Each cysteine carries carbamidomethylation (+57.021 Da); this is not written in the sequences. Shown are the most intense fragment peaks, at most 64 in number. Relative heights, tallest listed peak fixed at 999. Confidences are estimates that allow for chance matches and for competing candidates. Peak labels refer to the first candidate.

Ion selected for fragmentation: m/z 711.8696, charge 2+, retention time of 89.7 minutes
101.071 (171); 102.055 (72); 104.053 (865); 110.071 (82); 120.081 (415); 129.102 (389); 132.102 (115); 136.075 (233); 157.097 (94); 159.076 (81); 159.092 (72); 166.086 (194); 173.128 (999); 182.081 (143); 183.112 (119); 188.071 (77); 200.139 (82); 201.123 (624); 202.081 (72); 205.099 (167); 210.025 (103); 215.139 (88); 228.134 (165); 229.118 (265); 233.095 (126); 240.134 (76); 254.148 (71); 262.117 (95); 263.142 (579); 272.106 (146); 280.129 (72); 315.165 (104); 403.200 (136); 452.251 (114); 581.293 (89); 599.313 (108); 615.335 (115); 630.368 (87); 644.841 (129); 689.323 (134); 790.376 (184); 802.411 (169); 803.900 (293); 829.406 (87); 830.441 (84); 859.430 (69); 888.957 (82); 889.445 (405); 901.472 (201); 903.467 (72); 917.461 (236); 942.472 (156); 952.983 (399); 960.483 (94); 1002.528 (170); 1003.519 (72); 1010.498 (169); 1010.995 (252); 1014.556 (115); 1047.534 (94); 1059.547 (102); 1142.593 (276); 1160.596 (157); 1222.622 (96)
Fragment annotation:
m/z 132.102: y(1)
m/z 263.142: y(2)
m/z 1222.622: y(11)
m/z 201.123: b(2)
m/z 315.165: b(3)
m/z 790.376: b(7)
m/z 889.445: b(8)
m/z 1002.528: b(9)
m/z 1059.547: b(10)
m/z 1160.596: b(11)
m/z 403.200: y(4)-18
m/z 183.112: b(2)-18
m/z 1142.593: b(11)-18
m/z 173.128: a(2)
m/z 159.076: internal GT
m/z 202.081: internal NS
m/z 205.099: internal TM-28
m/z 233.095: internal TM
m/z 102.055: imm. E
m/z 104.053: imm. M
Rank 1: TVNSEKMVIGTML
Confidence: very strong, 99%
Formula: C60H107N15O20S2 | Precursor mass error: -0.8 ppm | Bonds covered: 8 of 12 | Source protein: AP-3 complex subunit beta-2 (AP3B2, Q13367) | Location: 1060-1072 | Protein's organism: Homo sapiens | Neutral mass: 1421.725 Da

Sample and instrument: This one is from Homo sapiens. Sample conditions: material: prefrontal cortex, sarkosyl-insoluble filament extract; clinical group: FTLD-TDP type C; extract: sarkosyl-insoluble, chymotrypsin digest; fraction: 4. The enzyme used for digestion was chymotrypsin. These are HCD spectra acquired on Q Exactive Plus.